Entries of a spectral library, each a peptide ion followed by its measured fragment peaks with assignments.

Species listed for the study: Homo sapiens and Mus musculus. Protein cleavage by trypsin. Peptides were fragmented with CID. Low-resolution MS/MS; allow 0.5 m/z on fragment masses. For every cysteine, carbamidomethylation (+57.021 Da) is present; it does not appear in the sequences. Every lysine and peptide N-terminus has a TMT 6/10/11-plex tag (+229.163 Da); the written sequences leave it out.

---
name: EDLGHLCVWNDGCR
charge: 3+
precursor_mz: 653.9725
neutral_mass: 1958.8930
m_z: [528.1, 807.2, 648.2, 391.1, 447.6, 392.1, 577.5, 906.5, 621.3, 1066.3, 632.3, 644.3, 645.2, 643.3, 474.1, 482.5, 781.3, 563.2, 638.2, 377.1, 784.5, 628.1, 744.4, 639.8, 1067.4, 532.0, 633.4, 785.2, 641.9, 808.1, 623.9, 822.0, 617.0, 590.4, 622.4, 475.3, 752.9, 609.6, 513.9, 647.1, 638.8, 635.9, 837.5, 630.4, 565.2, 727.4, 642.6, 810.2, 682.1, 743.6, 646.5, 753.8, 634.6, 687.3, 599.4, 836.6, 607.8, 713.4, 777.8, 808.9, 601.1, 486.0, 378.1, 588.2]
rel_int: [100, 81, 79, 76, 69, 65, 63, 53, 53, 43, 41, 40, 39, 35, 35, 34, 34, 33, 31, 30, 30, 29, 28, 28, 27, 27, 26, 26, 26, 23, 19, 19, 18, 18, 17, 17, 16, 16, 16, 16, 16, 15, 15, 14, 14, 13, 13, 13, 13, 13, 13, 12, 12, 12, 12, 12, 12, 11, 11, 11, 11, 10, 10, 9]
assignment: ["b7 2+", "y6", "parent-H2O 3+", "b5 2+", "b6 2+", null, "b8 2+", "y7", "y5", "y8", null, "b4", null, null, "b2", null, "b5", null, null, null, null, null, null, null, "y8 iso1", null, null, "b11 2+", null, "y6 iso1", null, null, null, "y9 2+", "y5 iso1", null, null, null, null, null, null, null, null, null, null, "b10 2+", null, null, null, "y12 2+", null, null, null, "y11 2+", null, null, null, null, null, null, null, null, null, null]
Match confidence: confident, 99%

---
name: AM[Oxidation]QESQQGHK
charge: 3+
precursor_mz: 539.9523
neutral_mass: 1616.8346
m_z: [518.6, 534.2, 513.0, 570.3, 457.3, 376.3, 705.3, 519.7, 531.0, 257.2, 528.3, 621.9, 698.5, 607.8, 341.2, 448.4, 732.4, 405.3, 230.1, 920.5, 509.6, 630.9, 792.3, 576.3, 521.9, 507.2, 285.7, 524.6, 396.5, 641.3, 1105.5, 490.2, 553.4, 340.5, 353.3, 523.0, 590.1]
rel_int: [100, 16, 14, 6, 6, 5, 4, 4, 3, 3, 3, 3, 3, 2, 2, 2, 2, 2, 2, 2, 2, 2, 2, 2, 2, 1, 1, 1, 1, 1, 1, 1, 1, 1, 1, 1, 1]
assignment: [null, "parent-H2O 3+", "y7-H2O 2+ or y2", "y3", "y6 2+", "y1", "b4", null, null, "y2 2+", null, "b9 2+", "y4", null, null, null, null, null, null, null, null, null, "b5", null, null, null, null, null, null, null, "b8", null, null, null, null, null, null]
Match confidence: confident, 99%

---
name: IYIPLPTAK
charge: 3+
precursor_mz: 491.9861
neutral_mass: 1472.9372
m_z: [486.0, 323.3, 829.6, 549.5, 314.3, 830.6, 415.4, 540.9, 358.8, 645.4, 376.2, 514.2, 463.5, 485.4, 484.7, 487.2, 619.3, 428.3, 548.3, 447.3, 406.9, 474.1, 627.4, 646.4, 480.1]
rel_int: [100, 23, 15, 9, 9, 5, 5, 5, 4, 4, 4, 4, 3, 3, 3, 2, 2, 2, 2, 1, 1, 1, 1, 1, 1]
assignment: ["parent-H2O 3+", "y4 2+", "b5", "b8 2+", "y4-H2O 2+", "b5 iso1", "b5 2+", "b8-H2O 2+", "b4 2+", "y4", "y1", "b7 2+", null, null, "y7 2+", null, "b3", null, null, "y2", null, null, null, "y4 iso1", null]
Match confidence: confident, 99%

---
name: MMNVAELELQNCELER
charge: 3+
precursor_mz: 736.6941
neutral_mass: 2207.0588
m_z: [574.5, 630.8, 820.5, 905.6, 509.9, 752.1, 948.4, 953.3, 706.3, 832.7, 1017.7, 1147.5, 831.7, 1061.5, 725.0, 705.0, 417.2, 531.5, 949.3, 727.6, 1018.7, 887.7, 720.7, 546.3, 453.1, 931.3, 888.4, 1148.7, 715.2, 304.1, 707.7, 1388.4, 896.2, 474.7, 694.6, 705.7, 699.3, 887.0, 700.4, 776.2, 631.7, 1260.5, 897.0, 821.7, 847.3, 573.5, 802.6, 777.2, 1044.3, 848.6, 701.2, 996.6, 850.7, 721.3, 726.1, 723.7, 680.3, 481.0, 652.9, 681.1, 747.1, 703.6, 522.6, 743.9]
rel_int: [100, 57, 47, 41, 37, 29, 26, 25, 24, 21, 21, 20, 18, 17, 15, 14, 14, 14, 13, 13, 13, 12, 11, 11, 11, 10, 10, 10, 10, 10, 9, 9, 8, 8, 8, 8, 8, 7, 7, 7, 7, 7, 6, 6, 6, 6, 6, 6, 6, 6, 6, 5, 5, 5, 5, 5, 5, 5, 5, 5, 5, 5, 5, 5]
assignment: ["b8 2+", "b9 2+", "y6", "b6", "b7 2+", "b11 2+", "y7", "b14 2+", "y5", null, "b15 2+", "b8", "b12 2+", "y8", null, null, "y3", "y8 2+", "y7 iso1", null, null, "b13-H2O 2+", null, "y4", null, "y7-NH3", "b6-NH3", null, null, "y2", null, null, null, "y7 2+", null, null, null, null, null, "b5", null, "b9", null, null, null, null, null, null, null, null, null, null, null, null, null, null, null, null, null, null, null, null, null, null]
Match confidence: confident, 99%